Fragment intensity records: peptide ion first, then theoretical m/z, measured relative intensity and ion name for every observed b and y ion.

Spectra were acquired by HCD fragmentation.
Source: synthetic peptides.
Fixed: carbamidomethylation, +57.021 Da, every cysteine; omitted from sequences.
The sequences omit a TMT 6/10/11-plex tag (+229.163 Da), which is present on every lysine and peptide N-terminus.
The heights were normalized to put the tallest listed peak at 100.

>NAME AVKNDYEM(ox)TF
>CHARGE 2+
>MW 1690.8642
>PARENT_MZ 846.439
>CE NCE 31
MZ  relative abundance  Annotation
166.09  2  y1
267.13  5  y2
301.21  8  b1
400.28  6  b2
414.17  1  y3
493.81  100  b5++
575.34  16  b6++
639.86  78  b7++
713.38  25  b8++
763.90  14  b9++
871.58  2  b4
986.60  9  b5
1149.67  4  b6
1278.71  8  b7
1292.60  2  y8
1391.67  1  y9

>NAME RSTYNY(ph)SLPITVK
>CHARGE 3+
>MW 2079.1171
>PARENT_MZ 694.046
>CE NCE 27
MZ  relative abundance  Annotation
369.21  2  b4++
376.28  13  y1
386.27  1  b1
393.77  44  y5++
426.23  3  b5++
450.31  3  y6++
475.34  9  y2
547.75  8  b6++
576.39  29  y3
591.26  32  b7++
647.81  100  b8++
689.48  8  y4
696.33  9  b9++
752.87  19  b10++
786.53  73  y5
803.40  4  b11++
852.93  2  b12++
1181.52  2  b7
1294.60  19  b8

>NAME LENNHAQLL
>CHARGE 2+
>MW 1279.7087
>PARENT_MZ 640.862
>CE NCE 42
MZ  relative abundance  Annotation
132.10  6  y1
245.19  3  y2
343.25  9  b1
419.22  56  b5++
454.74  25  b6++
472.30  13  b2
518.77  8  b7++
586.34  26  b3
700.38  100  b4
837.44  7  b5
908.48  2  b6

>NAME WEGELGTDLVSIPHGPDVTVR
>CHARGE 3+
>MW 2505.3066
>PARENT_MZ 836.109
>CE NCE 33
MZ  relative abundance  Annotation
175.12  6  y1
375.24  3  y3
416.25  3  b1
440.74  16  y8++
474.30  13  y4
489.26  28  y9++
545.29  5  b2
545.80  3  y10++
589.33  3  y5
686.38  9  y6
695.40  2  y13++
731.36  22  b4
743.40  31  y7
844.44  18  b5
880.46  9  y8
882.46  2  b14++
901.46  8  b6
959.50  5  b16++
977.52  100  y9
1002.51  5  b7
1017.01  2  b17++
1090.60  4  y10
1117.54  41  b8
1177.63  15  y11
1230.62  17  b9
1276.70  4  y12
1329.69  7  b10
1416.72  9  b11
1529.80  3  b12